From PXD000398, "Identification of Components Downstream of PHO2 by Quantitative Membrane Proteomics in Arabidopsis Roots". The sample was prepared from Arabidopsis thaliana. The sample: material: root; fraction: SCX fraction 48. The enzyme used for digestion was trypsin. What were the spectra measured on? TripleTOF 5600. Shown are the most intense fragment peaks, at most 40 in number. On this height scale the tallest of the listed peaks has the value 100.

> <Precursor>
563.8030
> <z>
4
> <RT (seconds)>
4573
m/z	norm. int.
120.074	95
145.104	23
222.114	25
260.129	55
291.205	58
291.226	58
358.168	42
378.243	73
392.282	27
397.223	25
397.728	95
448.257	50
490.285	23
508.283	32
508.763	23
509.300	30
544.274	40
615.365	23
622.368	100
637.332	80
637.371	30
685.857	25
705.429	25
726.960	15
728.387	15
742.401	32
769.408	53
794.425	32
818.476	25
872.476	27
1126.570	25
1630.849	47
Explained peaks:
y4: 622.368
b8(2+): 637.332
y2: 378.243
y5: 769.408
b11: 1630.849
b10(2+): 742.401
b4: 794.425
b9(2+): 685.857
b7: 1126.570
y7(2+): 490.285
First choice: (+144.10)-DK(+144.10)FDFGQFPIM(+15.99)LMSK(+144.10) (confidence 0.70) or (+144.10)-DK(+144.10)FDFGQFPIMLM(+15.99)SK(+144.10) (confidence 0.30)
These differ only in where the modification sits.
Neutral mass: 2251.183 Da